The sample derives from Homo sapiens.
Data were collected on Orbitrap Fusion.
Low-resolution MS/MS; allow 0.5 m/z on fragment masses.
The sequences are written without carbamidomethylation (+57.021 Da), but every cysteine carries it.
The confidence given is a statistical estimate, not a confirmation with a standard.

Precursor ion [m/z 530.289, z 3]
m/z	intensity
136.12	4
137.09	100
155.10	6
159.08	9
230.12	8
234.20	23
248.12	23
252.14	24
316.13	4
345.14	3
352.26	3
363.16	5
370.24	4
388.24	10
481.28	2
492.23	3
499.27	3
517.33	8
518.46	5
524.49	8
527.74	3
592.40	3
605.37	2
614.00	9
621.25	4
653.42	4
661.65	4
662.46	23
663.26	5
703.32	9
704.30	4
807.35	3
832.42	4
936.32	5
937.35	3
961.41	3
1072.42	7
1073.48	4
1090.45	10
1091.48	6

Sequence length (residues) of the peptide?
The peptide is 12 residues long.

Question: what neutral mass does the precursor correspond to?
By the relation M = (m/z − 1.00728) × 3, M is 1587.845 Da.

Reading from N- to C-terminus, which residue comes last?
Lysine (K).

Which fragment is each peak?
y1 +K[+8.0142] = 155.10; y2 +P = 252.14; y3 +K[+8.0142] = 388.24; y4 +E = 517.33; y5 +W = 703.32; y6 +E = 832.42; y7 +E = 961.41; y8 +E = 1090.45; y9++ +K[+8.0142] = 614.00; y10++ +P = 662.46; b3 +EK[+8.0142]P = 363.16; b8 = 1072.42; y1-H2O = 137.09; y2-H2O = 234.20; y10-H2O++ = 653.42; b2-H2O = 248.12; b3-H2O = 345.14; b8-H2O++ = 527.74; b9-H2O++ = 592.40; immonium W = 159.08; y5 isotope = 704.30; y8 isotope = 1091.48

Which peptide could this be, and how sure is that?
{"EK[+8.0142]PK[+8.0142]EEEWEK[+8.0142]PK[+8.0142]": "99%"}

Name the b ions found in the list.
b3 and b8.

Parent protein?
Serrate RNA effector molecule homolog (SRRT, Q9BXP5), residues 394 to 405.

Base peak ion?
The identity of the m/z 137.09 peak is y1-H2O: the last residue (K), charge 1+ after loss of water.

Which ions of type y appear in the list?
y1, y2, y3, y4, y5, y6, y7, y8, y9 and y10.